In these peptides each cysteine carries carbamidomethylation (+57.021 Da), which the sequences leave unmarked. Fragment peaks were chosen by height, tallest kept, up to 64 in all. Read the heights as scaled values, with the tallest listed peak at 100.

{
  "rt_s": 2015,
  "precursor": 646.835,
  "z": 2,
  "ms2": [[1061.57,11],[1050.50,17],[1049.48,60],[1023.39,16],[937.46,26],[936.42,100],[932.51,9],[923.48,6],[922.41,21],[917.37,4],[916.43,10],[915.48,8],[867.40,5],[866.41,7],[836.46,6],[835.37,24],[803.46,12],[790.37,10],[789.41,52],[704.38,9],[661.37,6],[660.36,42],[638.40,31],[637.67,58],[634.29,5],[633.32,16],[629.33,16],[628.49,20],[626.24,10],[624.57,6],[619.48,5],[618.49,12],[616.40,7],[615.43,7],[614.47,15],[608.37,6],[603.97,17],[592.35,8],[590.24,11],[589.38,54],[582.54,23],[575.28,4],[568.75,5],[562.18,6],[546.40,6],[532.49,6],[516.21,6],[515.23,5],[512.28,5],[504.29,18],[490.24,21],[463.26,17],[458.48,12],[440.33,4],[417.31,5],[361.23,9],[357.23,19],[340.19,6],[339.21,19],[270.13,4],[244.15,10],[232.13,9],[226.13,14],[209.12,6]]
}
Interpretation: DKLFEAVEEGR
Conf.: very strong, 99%
Runners-up: none
Elemental formula: C56H89N15O20; Explained intensity: 62%; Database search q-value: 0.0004; Observed mass: 1291.655 Da; Order not fixed by the main ion series: D1-K2, G10-R11
Peak assignments: [(226.13, "b2-H2O"), (232.13, "y2"), (244.15, "b2"), (339.21, "b3-H2O"), (357.23, "b3"), (361.23, "y3"), (490.24, "y4"), (504.29, "b4"), (589.38, "y5"), (590.24, "y5 isotope"), (633.32, "b5"), (634.29, "b5 isotope"), (637.67, "parent-H2O^2"), (660.36, "y6"), (661.37, "y6 isotope"), (704.38, "b6"), (789.41, "y7"), (790.37, "y7 isotope"), (803.46, "b7"), (915.48, "b8-NH3"), (932.51, "b8"), (936.42, "y8"), (937.46, "y8 isotope"), (1049.48, "y9"), (1050.50, "y9 isotope"), (1061.57, "b9")]

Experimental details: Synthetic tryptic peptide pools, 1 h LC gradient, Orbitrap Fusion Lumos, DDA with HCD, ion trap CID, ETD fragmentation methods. The sample: run type: standard; material: synthetic tryptic peptide pool. Ions fragmented via CID. Fragments were measured at unit resolution, so match them within 0.5 m/z. Sample: chemically synthesised peptides.